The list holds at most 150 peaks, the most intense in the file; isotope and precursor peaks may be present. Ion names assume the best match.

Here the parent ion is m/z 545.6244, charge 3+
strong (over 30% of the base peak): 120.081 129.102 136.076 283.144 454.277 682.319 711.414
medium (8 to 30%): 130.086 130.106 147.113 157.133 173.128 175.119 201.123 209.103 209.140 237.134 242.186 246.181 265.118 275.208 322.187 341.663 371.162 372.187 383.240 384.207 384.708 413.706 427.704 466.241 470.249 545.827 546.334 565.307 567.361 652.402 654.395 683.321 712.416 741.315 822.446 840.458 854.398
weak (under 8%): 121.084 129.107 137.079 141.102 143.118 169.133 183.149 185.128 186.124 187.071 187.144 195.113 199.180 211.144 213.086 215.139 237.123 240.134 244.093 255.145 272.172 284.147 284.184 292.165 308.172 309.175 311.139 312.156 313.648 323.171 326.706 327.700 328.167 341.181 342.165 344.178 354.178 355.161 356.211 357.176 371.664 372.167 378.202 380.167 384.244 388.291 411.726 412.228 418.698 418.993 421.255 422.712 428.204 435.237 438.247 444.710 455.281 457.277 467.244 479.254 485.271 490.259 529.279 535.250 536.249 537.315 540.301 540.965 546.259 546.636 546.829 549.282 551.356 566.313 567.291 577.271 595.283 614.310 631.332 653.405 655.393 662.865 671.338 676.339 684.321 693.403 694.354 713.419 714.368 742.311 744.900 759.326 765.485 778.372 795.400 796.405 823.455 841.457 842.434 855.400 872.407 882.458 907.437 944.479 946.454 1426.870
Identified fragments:
y1+ 147.113
y2+ 246.181
y3+ 383.240
y4+ 454.277
y5+ 567.361
y5++ 284.184
y6+ 654.395
y6++ 327.700
y7+ 711.414
y7++ 356.211
y8+ 840.458
y12++ 662.865
b2+ 311.139
b4+ 567.291
b5+ 682.319
b5++ 341.663
b6+ 795.400
y1-H2O+ 129.102
y1-NH3+ 130.086
y7-H2O+ 693.403
y8-H2O+ 822.446
y8-H2O++ 411.726
b4-H2O+ 549.282
b6-NH3+ 778.372
a2+ 283.144
internal IA-CO 157.133
internal SI-CO 173.128
internal IA 185.128
internal EG 187.071
internal SI 201.123
internal AH 209.103
internal HV-CO 209.140
internal HV 237.134
internal QD 244.093
internal YK 292.165
internal AHV 308.172
internal IAH 322.187
internal QDI 357.176
internal KQD 372.187
internal IAHV 421.255
internal KQDI 485.271
internal YKQD 535.250
imm F 120.081
imm Y 136.076
imm F 13C 121.084
y1-H2O+ 13C 130.106
imm Y 13C 137.079
a2+ 13C 284.147
internal AHV 13C 309.175
b5++ 13C 342.165
y3+ 13C 384.244
y8-H2O++ 13C 412.228
y4+ 13C 455.281
y6+ 13C 655.393
b5+ 13C 683.321
b5+ 13C2 684.321
y7+ 13C 712.416
y7+ 13C2 713.419
b6+ 13C 796.405
y8-H2O+ 13C 823.455
y8+ 13C 841.457
Peptide: FYKQDIEGSIAHVK - 99%
Chemical formula: C75H115N19O22; Calculated mass: 1633.8464 Da; Error: +3.0 ppm; Cleavages seen: 11 of 13; Protein match: Argininosuccinate lyase (argH, C7GFF3); Residues: 43-56; Taxon: Roseburia intestinalis; Residues the ladder does not order: F1-Y2, K3-Q4

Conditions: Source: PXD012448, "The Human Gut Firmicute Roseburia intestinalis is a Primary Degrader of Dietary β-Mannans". Sample from Roseburia intestinalis L1-82. Mid-exponential cultures; bead-beating lysis, TCA precipitation, SDS-PAGE cut into five slices, in-gel tryptic digestion, C18 ZipTip desalting; nanoLC-MS/MS on Q Exactive; MaxQuant label-free quantification. Sample details: strain: L1-82; genome: PRJNA30005; medium: YCFA with 0.5% glucose; time: mid-exponential phase. The proteins had been digested by trypsin. Instrument = Q Exactive; fragmentation = HCD.